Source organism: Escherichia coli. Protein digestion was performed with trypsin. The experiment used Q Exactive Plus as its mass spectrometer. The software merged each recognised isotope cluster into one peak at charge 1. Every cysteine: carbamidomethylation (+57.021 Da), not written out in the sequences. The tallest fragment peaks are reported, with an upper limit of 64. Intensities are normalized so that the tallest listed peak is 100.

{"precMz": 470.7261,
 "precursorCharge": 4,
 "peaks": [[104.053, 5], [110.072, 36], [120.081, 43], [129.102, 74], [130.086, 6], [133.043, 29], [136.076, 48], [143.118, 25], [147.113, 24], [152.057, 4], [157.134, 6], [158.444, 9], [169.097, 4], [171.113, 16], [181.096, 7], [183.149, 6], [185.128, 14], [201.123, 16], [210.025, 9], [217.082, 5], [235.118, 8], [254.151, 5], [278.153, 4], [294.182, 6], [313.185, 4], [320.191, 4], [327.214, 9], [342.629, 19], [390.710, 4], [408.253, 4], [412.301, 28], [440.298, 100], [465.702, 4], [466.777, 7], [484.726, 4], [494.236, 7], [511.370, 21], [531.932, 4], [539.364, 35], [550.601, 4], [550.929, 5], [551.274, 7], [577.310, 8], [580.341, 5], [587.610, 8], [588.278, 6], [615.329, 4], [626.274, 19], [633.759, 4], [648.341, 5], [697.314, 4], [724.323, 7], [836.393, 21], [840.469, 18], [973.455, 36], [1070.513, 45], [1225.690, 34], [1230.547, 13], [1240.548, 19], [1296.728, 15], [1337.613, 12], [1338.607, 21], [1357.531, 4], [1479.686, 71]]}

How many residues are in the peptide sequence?
It has 16 residues.

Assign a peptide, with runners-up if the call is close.
#1 TKGVTYCPHCDGPLFK [99%]

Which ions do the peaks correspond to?
110.07 → H immonium
120.08 → F immonium
129.10 → y1-H2O
130.09 → y1-NH3
133.04 → C(cam) immonium
136.08 → Y immonium
147.11 → y1
294.18 → y2
550.93 → y14 3+
697.31 → y11 2+
836.39 → y7
973.46 → y8
1070.51 → y9
1230.55 → y10